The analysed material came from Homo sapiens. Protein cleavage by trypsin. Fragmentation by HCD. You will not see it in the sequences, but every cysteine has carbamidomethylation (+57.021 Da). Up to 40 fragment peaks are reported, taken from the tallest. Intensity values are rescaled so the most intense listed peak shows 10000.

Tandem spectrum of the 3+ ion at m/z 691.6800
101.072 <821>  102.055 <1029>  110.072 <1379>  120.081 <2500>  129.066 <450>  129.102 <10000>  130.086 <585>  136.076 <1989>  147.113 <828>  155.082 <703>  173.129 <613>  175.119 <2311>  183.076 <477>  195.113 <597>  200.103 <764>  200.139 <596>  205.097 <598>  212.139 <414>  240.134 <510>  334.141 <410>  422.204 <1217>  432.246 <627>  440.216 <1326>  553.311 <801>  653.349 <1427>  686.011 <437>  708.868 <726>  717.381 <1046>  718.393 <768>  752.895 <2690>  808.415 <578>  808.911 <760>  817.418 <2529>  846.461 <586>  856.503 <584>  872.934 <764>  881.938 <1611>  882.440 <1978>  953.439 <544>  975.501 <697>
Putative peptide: [-17.0265]-QAKEEAQAEIEQYRLQR
Assignment confidence: 90%
PTMs: cyclisation to pyroglutamate on the N-terminus; Theoretical neutral mass: 2072.0287 Da; Protein match: V-type proton ATPase subunit G 1 (ATP6V1G1, O75348); Protein positions: 35-51; Organism: Homo sapiens; Neutral mass: 2072.018 Da; Order taken from the database: Q1-A2, A8-E9, I10-E11, Q12-Q16
Marked peaks:
101.072 <821>(imm. Q)  102.055 <1029>(imm. E)  110.072 <1379>(unassigned)  120.081 <2500>(unassigned)  129.066 <450>(unassigned)  129.102 <10000>(unassigned)  130.086 <585>(unassigned)  136.076 <1989>(imm. Y)  147.113 <828>(unassigned)  155.082 <703>(a2)  173.129 <613>(unassigned)  175.119 <2311>(y1)  183.076 <477>(b2)  195.113 <597>(unassigned)  200.103 <764>(AQ internal)  200.139 <596>(AK internal)  205.097 <598>(unassigned)  212.139 <414>(unassigned)  240.134 <510>(unassigned)  334.141 <410>(unassigned)  422.204 <1217>(b4-H2O)  432.246 <627>(y6^2+)  440.216 <1326>(b4)  553.311 <801>(y8^2+)  653.349 <1427>(y10^2+)  686.011 <437>(precursor-NH3^3+)  708.868 <726>(y11-NH3^2+)  717.381 <1046>(y11^2+)  718.393 <768>(y5-NH3)  752.895 <2690>(y12^2+)  808.415 <578>(y13-H2O^2+)  808.911 <760>(y13-NH3^2+)  817.418 <2529>(y13^2+)  846.461 <586>(y6-NH3)  856.503 <584>(unassigned)  872.934 <764>(y14-H2O^2+)  881.938 <1611>(y14^2+)  882.440 <1978>(y14^2+ isotope)  953.439 <544>(unassigned)  975.501 <697>(y7-NH3)